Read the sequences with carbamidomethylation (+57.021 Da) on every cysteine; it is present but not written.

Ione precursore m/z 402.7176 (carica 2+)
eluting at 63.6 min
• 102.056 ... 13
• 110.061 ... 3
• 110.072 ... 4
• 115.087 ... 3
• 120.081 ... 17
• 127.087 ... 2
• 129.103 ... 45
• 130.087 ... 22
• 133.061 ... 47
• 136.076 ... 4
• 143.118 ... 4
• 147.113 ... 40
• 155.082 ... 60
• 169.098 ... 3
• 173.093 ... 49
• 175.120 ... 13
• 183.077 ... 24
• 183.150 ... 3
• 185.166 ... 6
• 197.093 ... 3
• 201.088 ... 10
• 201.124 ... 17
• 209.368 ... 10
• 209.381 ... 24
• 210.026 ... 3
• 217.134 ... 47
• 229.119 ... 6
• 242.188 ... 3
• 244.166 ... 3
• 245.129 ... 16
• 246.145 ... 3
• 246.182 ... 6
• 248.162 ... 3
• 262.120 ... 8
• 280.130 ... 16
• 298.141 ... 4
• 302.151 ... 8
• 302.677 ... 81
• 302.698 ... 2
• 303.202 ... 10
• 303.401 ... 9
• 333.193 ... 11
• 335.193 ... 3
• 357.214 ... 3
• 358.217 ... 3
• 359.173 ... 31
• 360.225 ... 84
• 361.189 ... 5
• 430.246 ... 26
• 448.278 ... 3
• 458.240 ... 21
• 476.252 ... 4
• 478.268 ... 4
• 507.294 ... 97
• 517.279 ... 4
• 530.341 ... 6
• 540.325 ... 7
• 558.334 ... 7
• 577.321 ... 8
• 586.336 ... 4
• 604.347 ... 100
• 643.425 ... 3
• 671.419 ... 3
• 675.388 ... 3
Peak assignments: 147.113 [y1], 246.182 [y2], 303.202 [y3], 360.225 [y4], 507.294 [y5], 604.347 [y6], 302.677 [y6²⁺], 675.388 [y7], 201.088 [b2], 298.141 [b3], 129.103 [y1-H2O], 130.087 [y1-NH3], 183.077 [b2-H2O], 280.130 [b3-H2O], 102.056 [a1], 173.093 [a2], 169.098 [internal-AP], 217.134 [internal-PF-CO], 245.129 [internal-PF], 262.120 [internal-FGG], 302.151 [internal-PFG], 359.173 [internal-PFGG], 361.189 [internal-FGGV], 458.240 [internal-PFGGV], 120.081 [F immonium]
Top hit: EAPFGGVK (very strong)
Modifications: none
Elemental formula: C37H57N9O11
Mass error: +3.6 ppm
Matched intensity: 70%
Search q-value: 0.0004
Source protein: Succinate-semialdehyde dehydrogenase (Ssadh, Q9VBP6)
Location: 472-479
Taxon: Drosophila melanogaster
Neutral mass: 803.421 Da
Order not fixed by the main ion series: none

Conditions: The analysed material came from Drosophila melanogaster. The proteins had been digested by trypsin. How were the ions fragmented? By HCD.